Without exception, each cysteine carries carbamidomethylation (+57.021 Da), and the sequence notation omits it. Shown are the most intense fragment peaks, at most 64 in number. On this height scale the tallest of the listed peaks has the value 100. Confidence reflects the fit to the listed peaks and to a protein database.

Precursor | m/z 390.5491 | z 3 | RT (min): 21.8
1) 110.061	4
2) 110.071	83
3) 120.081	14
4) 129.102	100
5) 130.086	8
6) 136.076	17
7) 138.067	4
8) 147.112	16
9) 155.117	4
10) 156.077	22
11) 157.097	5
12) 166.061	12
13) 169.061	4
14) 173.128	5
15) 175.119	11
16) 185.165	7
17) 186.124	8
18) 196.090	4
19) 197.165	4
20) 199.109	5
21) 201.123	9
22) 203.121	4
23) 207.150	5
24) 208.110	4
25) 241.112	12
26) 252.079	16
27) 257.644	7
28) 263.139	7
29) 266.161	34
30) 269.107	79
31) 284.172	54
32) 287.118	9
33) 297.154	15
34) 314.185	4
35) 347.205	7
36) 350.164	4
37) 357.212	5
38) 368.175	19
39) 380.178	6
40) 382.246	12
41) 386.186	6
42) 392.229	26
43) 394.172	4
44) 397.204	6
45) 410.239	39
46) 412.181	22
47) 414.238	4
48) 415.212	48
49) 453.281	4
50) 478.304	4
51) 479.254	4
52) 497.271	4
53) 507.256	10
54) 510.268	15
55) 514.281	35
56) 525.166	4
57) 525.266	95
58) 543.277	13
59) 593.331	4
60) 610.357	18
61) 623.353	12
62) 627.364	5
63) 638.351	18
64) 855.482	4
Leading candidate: EGKLDIVMHK
Confidence in the match: secure
Elemental formula: C51H88N14O15S
Precursor error: -1.7 ppm
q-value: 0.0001
Species: Homo sapiens
Order not fixed by the main ion series: E1-K3, L4-D5
Peak annotations:
1) 110.061	4 n/a
2) 110.071	83 imm(H)
3) 120.081	14 n/a
4) 129.102	100 y1-H2O+
5) 130.086	8 y1-NH3+
6) 136.076	17 n/a
7) 138.067	4 n/a
8) 147.112	16 y1+
9) 155.117	4 n/a
10) 156.077	22 n/a
11) 157.097	5 n/a
12) 166.061	12 n/a
13) 169.061	4 b2-H2O+
14) 173.128	5 n/a
15) 175.119	11 n/a
16) 185.165	7 n/a
17) 186.124	8 internal GK
18) 196.090	4 n/a
19) 197.165	4 n/a
20) 199.109	5 n/a
21) 201.123	9 n/a
22) 203.121	4 n/a
23) 207.150	5 n/a
24) 208.110	4 y3++
25) 241.112	12 internal MH-CO
26) 252.079	16 n/a
27) 257.644	7 y4++
28) 263.139	7 b5-H2O++
29) 266.161	34 y2-H2O+
30) 269.107	79 internal MH
31) 284.172	54 y2+
32) 287.118	9 n/a
33) 297.154	15 b3-H2O+
34) 314.185	4 y5++
35) 347.205	7 n/a
36) 350.164	4 n/a
37) 357.212	5 internal KLD
38) 368.175	19 internal VMH
39) 380.178	6 n/a
40) 382.246	12 n/a
41) 386.186	6 n/a
42) 392.229	26 n/a
43) 394.172	4 n/a
44) 397.204	6 y3-H2O+
45) 410.239	39 b4-H2O+
46) 412.181	22 n/a
47) 414.238	4 internal GKLD
48) 415.212	48 y3+
49) 453.281	4 n/a
50) 478.304	4 n/a
51) 479.254	4 n/a
52) 497.271	4 n/a
53) 507.256	10 n/a
54) 510.268	15 n/a
55) 514.281	35 y4+
56) 525.166	4 n/a
57) 525.266	95 b5-H2O+
58) 543.277	13 b5+
59) 593.331	4 n/a
60) 610.357	18 n/a
61) 623.353	12 n/a
62) 627.364	5 y5+
63) 638.351	18 b6-H2O+
64) 855.482	4 y7+

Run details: The sample was sourced from Homo sapiens. The sample: material: urine; method: Orbitrap Exploris 480, FAIMS 3 compensation voltages, 180 min gradient. Protease for the digest: trypsin. Acquired with HCD fragmentation.